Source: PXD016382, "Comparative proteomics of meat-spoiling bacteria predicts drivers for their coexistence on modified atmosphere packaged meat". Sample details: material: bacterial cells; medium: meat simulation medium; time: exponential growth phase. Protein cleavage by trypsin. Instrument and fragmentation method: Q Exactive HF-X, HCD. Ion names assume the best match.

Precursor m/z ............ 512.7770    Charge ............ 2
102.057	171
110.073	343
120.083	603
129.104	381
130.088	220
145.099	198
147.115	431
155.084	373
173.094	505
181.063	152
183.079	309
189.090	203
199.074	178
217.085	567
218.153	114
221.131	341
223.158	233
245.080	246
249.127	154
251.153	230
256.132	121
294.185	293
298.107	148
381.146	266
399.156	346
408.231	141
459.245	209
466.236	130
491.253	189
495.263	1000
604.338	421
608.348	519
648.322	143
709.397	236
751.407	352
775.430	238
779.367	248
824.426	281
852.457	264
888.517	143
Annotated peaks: 120.083 = imm(F), 129.104 = y1-H2O, 130.088 = y1-NH3, 145.099 = a2, 147.115 = y1, 155.084 = b2-H2O, 173.094 = b2, 256.132 = b3-H2O, 491.253 = y4, 604.338 = y5, 751.407 = y6, 852.457 = y7
Top candidate: ATTFLDQTK
Estimated confidence: almost certain
Theoretical neutral mass: 1023.5237 Da
Mass error: +15.4 ppm
Intensity explained: 35%
Bonds covered: 5 of 8
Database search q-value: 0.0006
Observed mass: 1023.539 Da
Order taken from the database: A1-T2, D6-T8
Looks chimeric with: EADTLSNFK [z=2] - 294.185 = y2, 408.231 = y3, 495.263 = y4, 608.348 = y5, 709.397 = y6, 824.426 = y7